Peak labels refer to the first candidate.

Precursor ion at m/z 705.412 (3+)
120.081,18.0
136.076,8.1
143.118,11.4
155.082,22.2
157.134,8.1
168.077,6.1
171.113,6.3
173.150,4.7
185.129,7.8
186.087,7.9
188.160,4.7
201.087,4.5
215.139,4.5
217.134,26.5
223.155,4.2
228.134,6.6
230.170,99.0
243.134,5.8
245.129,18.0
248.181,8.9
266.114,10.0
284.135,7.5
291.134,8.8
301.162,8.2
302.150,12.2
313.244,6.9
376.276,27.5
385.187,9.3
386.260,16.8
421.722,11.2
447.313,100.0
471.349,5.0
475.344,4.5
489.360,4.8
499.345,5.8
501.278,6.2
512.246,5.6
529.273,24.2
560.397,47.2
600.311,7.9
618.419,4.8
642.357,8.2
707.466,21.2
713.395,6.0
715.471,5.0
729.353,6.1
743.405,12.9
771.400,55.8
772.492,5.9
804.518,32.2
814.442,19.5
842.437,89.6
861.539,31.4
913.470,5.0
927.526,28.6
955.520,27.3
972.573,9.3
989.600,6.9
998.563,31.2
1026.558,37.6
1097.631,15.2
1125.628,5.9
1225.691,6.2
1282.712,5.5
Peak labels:
y(2): 447.313
y(3): 560.397
y(4): 707.466
y(5): 804.518
y(6): 861.539
y(7): 989.600
b(3): 301.162
b(5): 529.273
b(6): 642.357
b(7): 771.400
b(8): 842.437
b(8)^2+: 421.722
b(9): 955.520
b(10): 1026.558
b(11): 1125.628
y(7)-17: 972.573
b(3)-17: 284.135
b(5)-17: 512.246
a(5): 501.278
a(7): 743.405
a(8): 814.442
a(9): 927.526
a(10): 998.563
a(11): 1097.631
int(AV-28): 143.118
int(GP): 155.082
int(AI-28): 157.134
int(AV): 171.113
int(AI): 185.129
int(QG): 186.087
int(EA): 201.087
int(EI-28): 215.139
int(PF-28): 217.134
int(VQ): 228.134
int(EI): 243.134
int(PF): 245.129
int(GPF): 302.150
int(IK(tmt)): 471.349
int(FIK(tmt)): 618.419
int(PFIK(tmt)): 715.471
imm F: 120.081
whole tag: 230.170
Sequence: GSRVEIEAIAVQGPFIK(tmt)A (secure)
PTMs: a TMT 6/10/11-plex tag on K17
Molecular formula: C93[13C]4H161N24[15N]O27
Share of listed intensity explained: 84%
Bond coverage: 13 of 17
Protein: 2-iminobutanoate/2-iminopropanoate deaminase (Rida, P52760)
Protein's organism: Mus musculus
Neutral mass: 2113.214 Da
Order taken from the database: G1-R3, V4-E5, K17-A18

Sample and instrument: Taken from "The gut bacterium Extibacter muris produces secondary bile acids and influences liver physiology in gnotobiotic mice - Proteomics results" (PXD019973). The analysed material came from Mus musculus. Experimental condition: material: liver. The protease here was trypsin. Data were collected on Q Exactive HF.